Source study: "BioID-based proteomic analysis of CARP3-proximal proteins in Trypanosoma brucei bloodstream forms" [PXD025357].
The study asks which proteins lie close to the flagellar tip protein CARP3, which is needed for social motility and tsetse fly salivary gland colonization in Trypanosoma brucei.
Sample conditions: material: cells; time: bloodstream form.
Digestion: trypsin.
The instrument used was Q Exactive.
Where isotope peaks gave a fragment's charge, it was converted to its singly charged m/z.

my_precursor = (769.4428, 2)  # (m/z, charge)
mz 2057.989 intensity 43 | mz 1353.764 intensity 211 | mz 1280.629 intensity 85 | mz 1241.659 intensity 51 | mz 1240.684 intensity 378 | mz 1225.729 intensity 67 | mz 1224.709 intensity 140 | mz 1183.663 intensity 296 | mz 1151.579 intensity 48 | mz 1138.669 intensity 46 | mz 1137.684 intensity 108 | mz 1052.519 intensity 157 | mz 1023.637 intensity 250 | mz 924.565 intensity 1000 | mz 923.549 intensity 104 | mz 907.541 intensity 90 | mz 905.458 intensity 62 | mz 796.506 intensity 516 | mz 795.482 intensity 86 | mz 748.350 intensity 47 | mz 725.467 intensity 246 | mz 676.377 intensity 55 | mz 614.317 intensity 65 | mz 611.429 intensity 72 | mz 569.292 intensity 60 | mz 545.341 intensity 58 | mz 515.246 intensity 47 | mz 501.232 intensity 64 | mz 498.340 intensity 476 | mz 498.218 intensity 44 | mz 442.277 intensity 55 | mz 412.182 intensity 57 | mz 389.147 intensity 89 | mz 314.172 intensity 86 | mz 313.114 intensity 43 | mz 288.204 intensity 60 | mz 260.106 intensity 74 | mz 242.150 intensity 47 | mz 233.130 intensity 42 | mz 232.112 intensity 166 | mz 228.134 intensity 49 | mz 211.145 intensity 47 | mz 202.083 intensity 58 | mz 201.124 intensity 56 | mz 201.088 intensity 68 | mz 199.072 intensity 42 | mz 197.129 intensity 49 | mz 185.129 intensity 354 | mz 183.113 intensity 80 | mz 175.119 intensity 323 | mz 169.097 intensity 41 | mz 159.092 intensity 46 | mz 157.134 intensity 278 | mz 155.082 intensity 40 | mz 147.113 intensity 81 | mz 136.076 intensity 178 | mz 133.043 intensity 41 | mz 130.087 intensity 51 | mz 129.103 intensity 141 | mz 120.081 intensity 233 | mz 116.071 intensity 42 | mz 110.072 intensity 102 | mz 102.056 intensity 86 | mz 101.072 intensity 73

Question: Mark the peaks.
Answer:
imm H	110.072
imm Y	136.076
a2	157.134
y1	175.119
b2	185.129
y2	288.204
y5	545.341
y7	795.482
y9	923.549
y11	1183.663
y12	1240.684
y13	1353.764

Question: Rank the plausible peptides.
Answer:
  ALLGPYGAHLTGVLR (confident)

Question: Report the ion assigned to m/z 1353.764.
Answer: m/z 1353.764 is assigned as y13, that is, the last 13 residues (LGPYGAHLTGVLR), charge 1+.

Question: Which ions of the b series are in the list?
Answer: b2.

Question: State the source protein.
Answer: Amino acid transporter 8, putative (Tb04.3M17.50, Q584L9), residues 133 to 147.